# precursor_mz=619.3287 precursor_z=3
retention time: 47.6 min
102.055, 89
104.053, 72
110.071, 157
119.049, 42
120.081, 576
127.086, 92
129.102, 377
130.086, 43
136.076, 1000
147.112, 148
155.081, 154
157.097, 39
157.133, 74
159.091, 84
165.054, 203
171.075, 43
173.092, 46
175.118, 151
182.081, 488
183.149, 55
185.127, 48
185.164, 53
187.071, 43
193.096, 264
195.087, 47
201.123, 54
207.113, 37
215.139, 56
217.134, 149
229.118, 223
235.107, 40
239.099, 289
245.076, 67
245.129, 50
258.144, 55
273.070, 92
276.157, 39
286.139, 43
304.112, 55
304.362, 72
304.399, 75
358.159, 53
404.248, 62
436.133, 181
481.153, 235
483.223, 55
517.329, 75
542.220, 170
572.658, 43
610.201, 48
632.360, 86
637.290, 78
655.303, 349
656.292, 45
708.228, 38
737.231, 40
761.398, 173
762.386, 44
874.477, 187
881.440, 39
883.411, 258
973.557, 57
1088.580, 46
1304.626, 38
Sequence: THSSDILDLLEDLKEK
Posterior probability: 90%
Alternatives: none
PTMs: none
Monoisotopic mass: 1854.9575 Da
Error: +3.7 ppm
Bonds covered: 7 of 15
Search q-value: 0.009
Order not shown by the fragments: T1-L9
Peak assignments:
* 102.06 = E immonium
* 110.07 = H immonium
* 129.10 = y1-H2O
* 130.09 = y1-NH3
* 147.11 = y1
* 258.14 = y2-H2O
* 276.16 = y2
* 404.25 = y3
* 517.33 = y4
* 632.36 = y5
* 761.40 = y6
* 874.48 = y7

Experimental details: Sample source (organism): Prorocentrum donghaiense. The sample: material: cells (field phytoplankton); setting: coastal sea, dinoflagellate bloom area; extract: tryptic peptides, high-pH reversed-phase fraction. The proteins had been digested by trypsin. The mass spectrometer used was Q Exactive HF, with HCD as the fragmentation method.